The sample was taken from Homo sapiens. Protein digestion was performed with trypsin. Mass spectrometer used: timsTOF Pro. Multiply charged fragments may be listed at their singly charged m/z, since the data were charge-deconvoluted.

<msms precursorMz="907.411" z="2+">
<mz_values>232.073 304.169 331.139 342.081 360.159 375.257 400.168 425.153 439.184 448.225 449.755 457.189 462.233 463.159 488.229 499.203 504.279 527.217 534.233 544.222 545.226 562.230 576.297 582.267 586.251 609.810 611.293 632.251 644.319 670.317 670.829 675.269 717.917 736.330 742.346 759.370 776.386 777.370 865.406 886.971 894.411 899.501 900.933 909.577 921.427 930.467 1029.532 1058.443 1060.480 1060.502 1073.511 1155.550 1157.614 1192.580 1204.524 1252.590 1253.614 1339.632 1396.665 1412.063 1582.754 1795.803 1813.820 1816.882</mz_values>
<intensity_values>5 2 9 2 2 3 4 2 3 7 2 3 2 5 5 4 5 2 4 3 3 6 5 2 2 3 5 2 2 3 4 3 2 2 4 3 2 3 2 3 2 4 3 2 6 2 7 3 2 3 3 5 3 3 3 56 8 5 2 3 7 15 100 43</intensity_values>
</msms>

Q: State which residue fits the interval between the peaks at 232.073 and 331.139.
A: Taking the difference yields 99.066, in agreement with valine (V), residue mass 99.068.

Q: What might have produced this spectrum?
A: CQVSGSPPHYFYWSR
Assignment confidence: very strong, 99%
Other possibilities: -

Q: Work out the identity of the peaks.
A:
b(2)	232.073
b(3)	331.139
b(4)-H2O	400.168
y(3)	448.225
b(5)-H2O	457.189
a(6)	534.233
b(6)-H2O	544.222
b(6)	562.230
y(4)	611.293
y(10)++	670.317
y(12)++	742.346
y(6)	921.427
y(8)	1155.550
y(9)	1252.590
y(10)	1339.632
y(11)	1396.665
y(13)	1582.754
prec	1813.820

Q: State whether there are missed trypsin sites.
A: Missed cleavages: none.

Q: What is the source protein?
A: Basement membrane-specific heparan sulfate proteoglycan core protein (HSPG2, P98160), residues 1698 to 1712.

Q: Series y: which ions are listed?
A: y3, y4, y6, y8, y9, y10, y11, y12 and y13.

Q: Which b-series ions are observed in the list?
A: b2, b3 and b6.